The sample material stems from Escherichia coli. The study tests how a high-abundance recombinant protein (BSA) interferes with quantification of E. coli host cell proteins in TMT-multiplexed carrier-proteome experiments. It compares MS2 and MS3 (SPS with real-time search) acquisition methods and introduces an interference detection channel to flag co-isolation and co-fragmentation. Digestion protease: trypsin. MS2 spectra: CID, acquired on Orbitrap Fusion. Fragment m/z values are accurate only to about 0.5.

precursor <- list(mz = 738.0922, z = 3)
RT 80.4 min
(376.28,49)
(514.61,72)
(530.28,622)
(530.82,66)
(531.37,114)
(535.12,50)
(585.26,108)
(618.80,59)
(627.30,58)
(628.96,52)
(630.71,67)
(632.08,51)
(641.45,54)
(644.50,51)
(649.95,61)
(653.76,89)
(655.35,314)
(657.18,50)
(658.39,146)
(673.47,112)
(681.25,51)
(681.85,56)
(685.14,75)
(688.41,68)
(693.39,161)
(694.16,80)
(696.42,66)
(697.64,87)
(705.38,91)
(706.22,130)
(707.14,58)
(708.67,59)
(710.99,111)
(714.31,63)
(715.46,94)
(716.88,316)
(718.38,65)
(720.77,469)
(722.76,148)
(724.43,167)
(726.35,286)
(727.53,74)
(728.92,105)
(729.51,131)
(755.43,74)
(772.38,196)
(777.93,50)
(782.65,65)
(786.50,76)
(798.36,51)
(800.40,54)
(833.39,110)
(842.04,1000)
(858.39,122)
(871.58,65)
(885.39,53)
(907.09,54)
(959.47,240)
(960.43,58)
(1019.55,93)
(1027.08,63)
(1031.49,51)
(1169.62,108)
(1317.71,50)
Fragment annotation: y1 +K(tmt) = 376.28 | y3 +PG = 530.28 | y4 +Q = 658.39 | y5 +N = 772.38 | y6 +L = 885.39 | y10^2 = 627.30 | b4 = 585.26 | b6 +C(cam)I = 858.39 | b7 +T = 959.47 | b9 +PI = 1169.62 | b10^2 +S = 628.96 | b12^2 +AL = 720.77 | b13^2 +N = 777.93 | b14^2 +Q = 842.04 | y5-17 = 755.43 | b11-18^2 = 655.35 | b14-18^2 or b14-17^2 = 833.39 | b7+i = 960.43
Best hit: (tmt)-NGLAC(cam)ITPISALNQPGK(tmt) (0.99)
Modified residues: a TMT 6/10/11-plex tag on the N-terminus, carbamidomethylation on C5 and a TMT 6/10/11-plex tag on K17
Chemical formula: C91[13C]8H168N24[15N]2O28S
Theoretical neutral mass: 2211.2451 Da
Precursor mass error: +4.4 ppm
Intensity explained: 49%
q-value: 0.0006
Organism: Escherichia coli
Residues whose order the peaks leave open: N1-A4, C5-I6, P8-I9, P15-G16